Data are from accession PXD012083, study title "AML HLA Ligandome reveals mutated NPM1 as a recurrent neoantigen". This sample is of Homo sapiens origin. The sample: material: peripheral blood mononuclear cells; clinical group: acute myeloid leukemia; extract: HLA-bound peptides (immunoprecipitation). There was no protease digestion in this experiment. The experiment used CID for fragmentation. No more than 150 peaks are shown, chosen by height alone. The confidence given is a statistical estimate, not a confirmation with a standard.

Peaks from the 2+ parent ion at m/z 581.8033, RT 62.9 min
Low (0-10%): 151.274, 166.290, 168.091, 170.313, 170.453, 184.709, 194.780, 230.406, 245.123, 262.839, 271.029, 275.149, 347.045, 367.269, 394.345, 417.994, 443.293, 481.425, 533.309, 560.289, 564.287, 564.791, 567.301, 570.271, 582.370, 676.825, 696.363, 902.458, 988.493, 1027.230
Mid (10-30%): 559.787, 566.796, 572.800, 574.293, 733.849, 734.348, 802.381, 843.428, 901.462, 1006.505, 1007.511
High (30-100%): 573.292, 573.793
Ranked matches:
1) RYFFTSVSR (near certain, 99%)
Mods: none
Formula: C54H79N15O14
Precursor error: -0.9 ppm
Matched intensity: 61%
Bond coverage: 7 of 8
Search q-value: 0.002
Source protein: HLA class I histocompatibility antigen, A alpha chain (HLA-A, P04439)
Protein positions: 30-38
Taxon: Homo sapiens
Peak assignments:
245.123  y2-NH3
275.149  y5 2+
572.800  prec-H2O 2+
573.292  prec-NH3 2+
573.793  prec-NH3 2+ isotope
574.293  prec-NH3 2+ 2nd isotope
696.363  y6
802.381  b6
843.428  y7
901.462  b7
902.458  b7 isotope
988.493  b8
1006.505  y8
1007.511  y8 isotope